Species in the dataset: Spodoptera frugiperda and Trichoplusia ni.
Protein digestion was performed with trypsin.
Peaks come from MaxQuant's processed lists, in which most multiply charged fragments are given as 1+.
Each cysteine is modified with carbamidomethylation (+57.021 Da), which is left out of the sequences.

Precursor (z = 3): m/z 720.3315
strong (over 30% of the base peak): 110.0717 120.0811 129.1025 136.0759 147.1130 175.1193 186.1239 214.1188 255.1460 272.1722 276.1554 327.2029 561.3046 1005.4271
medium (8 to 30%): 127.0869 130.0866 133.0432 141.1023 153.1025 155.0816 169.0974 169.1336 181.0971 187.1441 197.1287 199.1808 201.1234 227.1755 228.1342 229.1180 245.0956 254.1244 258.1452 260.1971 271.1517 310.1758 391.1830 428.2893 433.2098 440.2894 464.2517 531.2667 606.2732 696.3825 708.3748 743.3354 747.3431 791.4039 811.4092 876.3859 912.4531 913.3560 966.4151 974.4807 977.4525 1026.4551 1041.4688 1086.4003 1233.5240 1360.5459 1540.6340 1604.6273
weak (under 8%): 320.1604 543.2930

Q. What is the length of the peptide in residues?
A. 18 residues in total.

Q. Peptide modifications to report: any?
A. Affirmative: oxidation on M12.

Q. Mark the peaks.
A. [(147.1130, "y1 +K"), (310.1758, "y2 +Y"), (464.2517, "y4 +PG"), (561.3046, "y5 +P"), (708.3748, "y6 +F"), (1041.4688, "y9 +DAM(ox)"), (271.1517, "b2 +NR"), (531.2667, "b4 +PY"), (747.3431, "b6 +TD"), (876.3859, "b7 +E"), (1005.4271, "b8 +E"), (129.1025, "y1-H2O"), (130.0866, "y1-NH3"), (254.1244, "b2-NH3"), (120.0811, "immonium F"), (136.0759, "immonium Y")]

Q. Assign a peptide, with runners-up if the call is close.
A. NRPYTDEELDAM(ox)FPPGYK
Certainty: near certain, 99%

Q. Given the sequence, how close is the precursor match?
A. The mass error is +2.3 ppm, as the calculated m/z is 720.3299.